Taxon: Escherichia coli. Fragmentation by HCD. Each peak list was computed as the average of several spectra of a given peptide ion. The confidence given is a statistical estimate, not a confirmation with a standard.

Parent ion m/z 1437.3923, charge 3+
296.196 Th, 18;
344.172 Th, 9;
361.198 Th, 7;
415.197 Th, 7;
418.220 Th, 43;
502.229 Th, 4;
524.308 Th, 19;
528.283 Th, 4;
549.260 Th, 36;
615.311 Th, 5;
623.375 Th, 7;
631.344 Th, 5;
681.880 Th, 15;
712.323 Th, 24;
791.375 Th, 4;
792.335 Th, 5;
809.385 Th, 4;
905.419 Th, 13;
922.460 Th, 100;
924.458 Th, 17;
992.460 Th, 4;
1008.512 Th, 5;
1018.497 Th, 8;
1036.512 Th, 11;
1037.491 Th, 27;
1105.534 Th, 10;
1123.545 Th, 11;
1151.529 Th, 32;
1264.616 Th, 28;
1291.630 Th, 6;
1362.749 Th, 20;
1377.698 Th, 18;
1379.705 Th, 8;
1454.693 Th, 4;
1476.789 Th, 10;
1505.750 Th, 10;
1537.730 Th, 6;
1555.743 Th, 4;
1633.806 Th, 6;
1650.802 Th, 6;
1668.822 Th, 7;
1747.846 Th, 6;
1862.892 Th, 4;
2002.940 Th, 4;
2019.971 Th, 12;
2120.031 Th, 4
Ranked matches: {"LSLYTAC[Carbamidomethyl]GGISPAYTLPVVLDVGTNNQQLLNDPLYMGWR": "99%"}
PTMs: carbamidomethylation on C7
Elemental formula: C194H301N49O58S2
Share of listed intensity explained: 82%
Species: Escherichia coli
Order not shown by the fragments: L1-C7, G8-I10, P12-A13, P17-V22, G23-N25, P33-L34, W38-R39
Fragment ions: {"y2": 361.198, "y3": 418.220, "y4": 549.260, "y5": 712.323, "y7": 922.460, "y8": 1037.491, "y9": 1151.529, "y10": 1264.616, "y11": 1377.698, "y12": 1505.750, "y13": 1633.806, "y14": 1747.846, "y17": 2019.971, "b7": 809.385, "b10": 1036.512, "b11": 1123.545, "b13": 1291.630, "b14": 1454.693, "b15": 1555.743, "b16": 1668.822, "y2-NH3": 344.172, "y17-NH3": 2002.940, "b3-H2O": 296.196, "b6-H2O": 631.344, "b7-H2O": 791.375, "b9-H2O": 905.419, "b10-H2O": 1018.497, "b11-H2O": 1105.534, "b15-H2O": 1537.730, "a10": 1008.512, "internal PVVLD": 524.308, "internal PVVLDV": 623.375}